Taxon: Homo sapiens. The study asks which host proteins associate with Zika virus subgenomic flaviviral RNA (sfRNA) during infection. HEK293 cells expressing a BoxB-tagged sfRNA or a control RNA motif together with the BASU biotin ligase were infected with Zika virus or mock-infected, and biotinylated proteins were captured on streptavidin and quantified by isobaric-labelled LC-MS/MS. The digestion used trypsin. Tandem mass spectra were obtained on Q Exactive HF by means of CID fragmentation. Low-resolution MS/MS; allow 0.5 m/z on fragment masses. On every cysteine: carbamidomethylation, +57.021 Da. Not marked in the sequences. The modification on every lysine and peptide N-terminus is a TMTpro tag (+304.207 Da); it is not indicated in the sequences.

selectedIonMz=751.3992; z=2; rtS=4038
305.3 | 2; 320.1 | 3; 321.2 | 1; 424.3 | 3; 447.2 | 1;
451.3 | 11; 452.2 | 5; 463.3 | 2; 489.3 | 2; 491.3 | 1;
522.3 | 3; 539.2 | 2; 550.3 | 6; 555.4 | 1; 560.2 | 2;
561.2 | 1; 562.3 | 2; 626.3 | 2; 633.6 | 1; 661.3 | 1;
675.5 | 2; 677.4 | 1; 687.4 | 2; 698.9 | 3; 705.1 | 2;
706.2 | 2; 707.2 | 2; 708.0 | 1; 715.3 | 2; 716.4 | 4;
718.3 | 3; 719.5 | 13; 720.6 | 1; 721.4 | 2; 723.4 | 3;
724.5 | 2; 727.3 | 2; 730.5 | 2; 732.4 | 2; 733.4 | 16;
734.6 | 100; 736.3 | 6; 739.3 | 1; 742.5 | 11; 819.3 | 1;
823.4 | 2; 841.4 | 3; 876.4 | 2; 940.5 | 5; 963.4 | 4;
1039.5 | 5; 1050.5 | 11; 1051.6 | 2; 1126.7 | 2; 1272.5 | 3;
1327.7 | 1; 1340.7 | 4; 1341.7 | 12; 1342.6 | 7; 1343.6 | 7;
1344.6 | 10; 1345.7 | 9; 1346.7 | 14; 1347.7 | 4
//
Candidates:
- FSSGSAVVSGGSR [0.90]
Modifications: only the fixed ones
Formula: C57[13C]7H105N17[15N]2O22
Share of listed intensity explained: 18%
Bonds covered: 7 of 12
Termini: one end was not made by the enzyme
Order taken from the database: G4-A6, S9-S12
Matched peaks:
876.4	y10
963.4	y11
1050.5	y12
452.2	b1
539.2	b2
841.4	b6
940.5	b7
1039.5	b8
1327.7	b12
715.3	y8-NH3
522.3	b2-NH3
823.4	b6-H2O
424.3	a1
742.5	prec-H2O(2+)
1051.6	y12 M+1